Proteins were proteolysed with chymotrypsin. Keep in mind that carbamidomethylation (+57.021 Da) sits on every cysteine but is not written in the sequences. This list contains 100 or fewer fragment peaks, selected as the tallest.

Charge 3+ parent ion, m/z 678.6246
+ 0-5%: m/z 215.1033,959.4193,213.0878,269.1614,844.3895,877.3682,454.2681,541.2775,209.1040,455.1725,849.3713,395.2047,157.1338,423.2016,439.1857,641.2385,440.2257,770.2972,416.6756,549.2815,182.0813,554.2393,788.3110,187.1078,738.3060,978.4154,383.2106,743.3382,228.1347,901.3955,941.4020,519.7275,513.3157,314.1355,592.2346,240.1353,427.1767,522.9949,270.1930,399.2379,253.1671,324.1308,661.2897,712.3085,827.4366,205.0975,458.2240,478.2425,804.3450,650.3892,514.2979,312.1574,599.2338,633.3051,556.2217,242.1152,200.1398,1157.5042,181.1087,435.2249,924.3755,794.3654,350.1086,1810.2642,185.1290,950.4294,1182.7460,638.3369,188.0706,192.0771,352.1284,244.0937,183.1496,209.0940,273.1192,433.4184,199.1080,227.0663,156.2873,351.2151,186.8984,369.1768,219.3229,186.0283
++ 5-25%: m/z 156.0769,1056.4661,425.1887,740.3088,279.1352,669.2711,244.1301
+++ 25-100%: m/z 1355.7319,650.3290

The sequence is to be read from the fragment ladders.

The precursor ion at m/z 678.6246 carries charge 3+, so its neutral mass is 2032.852 Da.

y ladder, starting at 19.018 for water plus a proton, read from the C-terminus:
y1 156.0769: +137.0591 = H
y2 269.1614: +113.0845 = L/I
y3 383.2106: +114.0492 = N
y4 440.2257: +57.0151 = G
y5 541.2775: +101.0518 = T
y7 743.3382: +202.0607 = possibly A + M, or D + S (order not shown)
y8 844.3895: +101.0513 = T
y9 959.4193: +115.0298 = D
y10 1056.4661: +97.0468 = P
y11 1157.5042: +101.0381 = T
What remains between the final y ion and the whole peptide (MH+)? 876.36 = unidentified residues

b ladder (N-terminus first), start = proton (1.007):
b2 215.1033: +214.0960 = possibly D + V (order not shown)
b4 423.2016: +208.0983 = possibly A + H (order not shown)
b5 554.2393: +131.0377 = M
b6 669.2711: +115.0318 = D
b7 740.3088: +71.0377 = A
b8 877.3682: +137.0594 = H
b9 978.4154: +101.0472 = T

The steps fix [214.0960 Da][208.0983 Da]MDAHTPDT[202.0607 Da]TGNLH, where a mass stands for residues that they leave open. Leu and Ile weigh the same, so both are written L.

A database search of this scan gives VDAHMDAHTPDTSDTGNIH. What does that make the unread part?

214.0960: VD, 214.095 by calculation
208.0983: AH, 208.096 by calculation
202.0607: SD, 202.059 by calculation
The peptide's calculated mass is 2032.854 Da.

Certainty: 0.99
Peak annotations: 156.0769 is y1+, 187.1078 is a2+, 215.1033 is b2+, 269.1614 is y2+, 273.1192 is int TGN, 314.1355 is int TPD, 324.1308 is int DAH, 383.2106 is y3+, 395.2047 is a4+, 423.2016 is b4+, 439.1857 is b8++, 440.2257 is y4+, 455.1725 is int DAHM, 519.7275 is y10-H2O++, 541.2775 is y5+, 554.2393 is b5+, 669.2711 is b6+, 712.3085 is a7+, 738.3060 is b14-H2O++, 740.3088 is b7+, 743.3382 is y7+, 844.3895 is y8+, 849.3713 is a8+, 877.3682 is b8+, 901.3955 is y17-H2O++, 941.4020 is y9-H2O+, 959.4193 is y9+, 978.4154 is b9+, 1056.4661 is y10+, 1157.5042 is y11+